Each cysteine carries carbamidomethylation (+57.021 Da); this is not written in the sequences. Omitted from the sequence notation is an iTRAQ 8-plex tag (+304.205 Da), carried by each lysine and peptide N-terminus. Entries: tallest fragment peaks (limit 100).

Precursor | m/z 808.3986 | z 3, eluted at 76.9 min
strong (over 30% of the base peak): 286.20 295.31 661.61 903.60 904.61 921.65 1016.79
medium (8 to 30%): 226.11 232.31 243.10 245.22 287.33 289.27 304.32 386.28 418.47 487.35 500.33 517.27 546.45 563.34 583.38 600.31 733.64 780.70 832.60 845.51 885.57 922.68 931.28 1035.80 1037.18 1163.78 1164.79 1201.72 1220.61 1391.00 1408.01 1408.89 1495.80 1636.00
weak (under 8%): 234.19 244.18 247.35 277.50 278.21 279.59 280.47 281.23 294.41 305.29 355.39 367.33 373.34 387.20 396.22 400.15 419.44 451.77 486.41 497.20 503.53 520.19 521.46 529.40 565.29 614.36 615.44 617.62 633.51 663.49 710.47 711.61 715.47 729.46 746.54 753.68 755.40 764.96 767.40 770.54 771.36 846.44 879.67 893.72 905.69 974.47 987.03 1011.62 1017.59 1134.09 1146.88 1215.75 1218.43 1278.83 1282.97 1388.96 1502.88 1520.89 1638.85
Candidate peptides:
* IQDFLNQDELDPQCVER [near certain, 99%]
Elemental formula: C96[13C]7H163N28[15N]O36S | Calculated monoisotopic mass: 2422.1741 Da | Precursor mass error: -0.1 ppm | Matched intensity: 51% | Backbone bonds with an ion: 12 of 16 | Source protein: ATP-binding cassette sub-family C member 3 (Abcc3, O88563) | Precursor neutral mass: 2422.174 Da
Explained peaks: 304.32 = y(2), 563.34 = y(4), 903.60 = y(7), 1016.79 = y(8), 1388.96 = y(11), 418.47 = b(1), 546.45 = b(2), 661.61 = b(3), 921.65 = b(5), 1035.80 = b(6), 1163.78 = b(7), 1278.83 = b(8), 1408.01 = b(9), 1520.89 = b(10), 1636.00 = b(11), 386.28 = y(3)-NH3, 770.54 = y(6)-H2O, 885.57 = y(7)-H2O, 529.40 = b(2)-NH3, 633.51 = a(3), 780.70 = a(4), 387.20 = y(3)-NH3 M+1, 419.44 = b(1) M+1, 904.61 = y(7) M+1, 922.68 = b(5) M+1, 1017.59 = y(8) M+1, 1164.79 = b(7) M+1, 1408.89 = b(9) M+1

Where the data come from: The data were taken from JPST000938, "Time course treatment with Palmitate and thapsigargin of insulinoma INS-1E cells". The analysed material came from Rattus rattus. Conditions of this sample: material: INS-1E insulinoma cells; strain: INS-1E. Digested with trypsin. Fragment spectra were generated by CID and measured on LTQ Orbitrap Velos. The fragment scans are low resolution (about ±0.5 m/z).